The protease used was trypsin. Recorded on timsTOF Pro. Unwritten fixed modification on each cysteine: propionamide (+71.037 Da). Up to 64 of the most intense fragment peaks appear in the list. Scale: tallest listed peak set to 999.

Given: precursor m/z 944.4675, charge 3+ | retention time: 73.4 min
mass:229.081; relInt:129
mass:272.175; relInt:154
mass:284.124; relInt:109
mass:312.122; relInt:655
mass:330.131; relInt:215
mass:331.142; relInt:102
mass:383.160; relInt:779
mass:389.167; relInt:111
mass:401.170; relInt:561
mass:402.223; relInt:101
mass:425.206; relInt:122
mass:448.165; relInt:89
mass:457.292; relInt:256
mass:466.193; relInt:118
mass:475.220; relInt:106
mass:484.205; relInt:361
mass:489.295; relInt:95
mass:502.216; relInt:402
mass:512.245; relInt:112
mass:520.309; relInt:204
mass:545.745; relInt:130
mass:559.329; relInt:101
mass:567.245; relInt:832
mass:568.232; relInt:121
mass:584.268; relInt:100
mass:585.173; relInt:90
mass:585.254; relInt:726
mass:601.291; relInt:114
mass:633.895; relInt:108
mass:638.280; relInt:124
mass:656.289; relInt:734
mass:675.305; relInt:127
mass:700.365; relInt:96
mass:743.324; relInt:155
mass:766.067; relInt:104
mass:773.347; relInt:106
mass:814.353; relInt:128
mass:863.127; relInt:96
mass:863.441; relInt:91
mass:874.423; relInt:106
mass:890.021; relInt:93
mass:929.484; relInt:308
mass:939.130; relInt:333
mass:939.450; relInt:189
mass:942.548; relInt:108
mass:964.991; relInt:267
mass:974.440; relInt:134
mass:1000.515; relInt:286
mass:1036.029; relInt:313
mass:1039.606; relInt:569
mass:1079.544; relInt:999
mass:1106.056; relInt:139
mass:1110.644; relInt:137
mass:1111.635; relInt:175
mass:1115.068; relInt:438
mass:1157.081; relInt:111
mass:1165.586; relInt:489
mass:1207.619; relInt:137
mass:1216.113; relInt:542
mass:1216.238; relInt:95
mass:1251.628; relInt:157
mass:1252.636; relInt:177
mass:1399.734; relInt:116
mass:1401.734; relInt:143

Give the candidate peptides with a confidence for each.
[Acetyl]-ADTATTASAAAASAASASSDAPPFQLGKPR
Assignment confidence: 0.99
Close rivals: none close

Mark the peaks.
229.081 [b2+], 272.175 [y2+], 284.124 [int DAP], 312.122 [b3-H2O+], 330.131 [b3+], 383.160 [b4-H2O+], 389.167 [int DTAT], 401.170 [b4+], 457.292 [y4+], 484.205 [b5-H2O+], 502.216 [b5+], 520.309 [y9++], 585.254 [b6-H2O+], 656.289 [b7-H2O+], 700.365 [y13++], 743.324 [b8-H2O+], 814.353 [b9-H2O+], 929.484 [y19++], 942.548 [y8+], 964.991 [y20++], 974.440 [b11+], 1000.515 [y21++], 1036.029 [y22++], 1039.606 [y9+], 1079.544 [y23++], 1106.056 [y24-H2O++], 1110.644 [y10+], 1115.068 [y24++], 1157.081 [y25-NH3++], 1165.586 [y25++], 1207.619 [y26-NH3++], 1216.113 [y26++], 1251.628 [y27++], 1399.734 [y13+]

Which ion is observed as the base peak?
It is y23++ at m/z 1079.544: the last 23 residues (SAAAASAASASSDAPPFQLGKPR), charge 2+.

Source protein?
Sideroflexin-5 (SFXN5, Q8TD22), residues 2 to 31.